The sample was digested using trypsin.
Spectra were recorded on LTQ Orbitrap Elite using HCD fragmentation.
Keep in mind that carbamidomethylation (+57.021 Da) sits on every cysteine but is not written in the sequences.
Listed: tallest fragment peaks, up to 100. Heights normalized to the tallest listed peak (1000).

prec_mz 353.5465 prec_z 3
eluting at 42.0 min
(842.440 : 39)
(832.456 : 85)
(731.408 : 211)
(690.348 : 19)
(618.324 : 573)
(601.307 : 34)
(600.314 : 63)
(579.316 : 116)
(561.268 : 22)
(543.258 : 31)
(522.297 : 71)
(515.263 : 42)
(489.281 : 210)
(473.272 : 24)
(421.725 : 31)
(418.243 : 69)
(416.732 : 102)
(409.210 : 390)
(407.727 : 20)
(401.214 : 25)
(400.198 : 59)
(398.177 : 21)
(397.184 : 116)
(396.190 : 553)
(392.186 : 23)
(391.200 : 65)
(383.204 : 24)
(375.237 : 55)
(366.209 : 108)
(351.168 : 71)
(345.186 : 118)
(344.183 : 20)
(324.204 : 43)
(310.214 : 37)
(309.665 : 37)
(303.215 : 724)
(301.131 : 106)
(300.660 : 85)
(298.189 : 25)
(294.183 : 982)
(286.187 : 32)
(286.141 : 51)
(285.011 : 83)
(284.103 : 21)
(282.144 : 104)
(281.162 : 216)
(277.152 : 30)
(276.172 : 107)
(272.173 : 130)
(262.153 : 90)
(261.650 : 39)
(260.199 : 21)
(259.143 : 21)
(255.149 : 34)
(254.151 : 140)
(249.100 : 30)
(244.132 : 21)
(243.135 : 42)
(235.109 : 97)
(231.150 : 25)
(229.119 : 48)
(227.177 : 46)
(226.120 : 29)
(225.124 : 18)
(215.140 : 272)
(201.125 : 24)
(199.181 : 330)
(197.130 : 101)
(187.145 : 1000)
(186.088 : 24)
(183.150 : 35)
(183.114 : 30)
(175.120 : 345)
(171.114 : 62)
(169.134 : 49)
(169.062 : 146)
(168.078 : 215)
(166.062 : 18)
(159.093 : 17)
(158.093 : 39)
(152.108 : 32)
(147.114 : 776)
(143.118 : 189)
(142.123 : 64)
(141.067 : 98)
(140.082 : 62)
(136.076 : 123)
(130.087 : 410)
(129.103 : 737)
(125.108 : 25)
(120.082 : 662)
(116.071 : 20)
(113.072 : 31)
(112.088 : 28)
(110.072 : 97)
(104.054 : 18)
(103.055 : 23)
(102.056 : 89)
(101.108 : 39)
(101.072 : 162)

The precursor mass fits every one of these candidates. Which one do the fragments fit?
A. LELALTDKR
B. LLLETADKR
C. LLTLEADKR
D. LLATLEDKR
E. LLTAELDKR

C. The matched b and y ions number 6 for A, 9 for B, 12 for C, 8 for D and 10 for E.

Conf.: 0.99
Annotation:
mz,ion
101.108,Imm-K
102.056,Imm-E
112.088,Imm-R-17
158.093,y1-17
175.120,y1
199.181,a2
227.177,b2
286.187,y2-17
300.660,y5-18^2
303.215,y2
309.665,y5^2
310.214,b3-18
344.183,int(TLE)
366.209,y6^2
401.214,y3-17
407.727,y7-18^2
416.732,y7^2
418.243,y3
473.272,y8^2
489.281,y4
600.314,y5-18
618.324,y5
731.408,y6
832.456,y7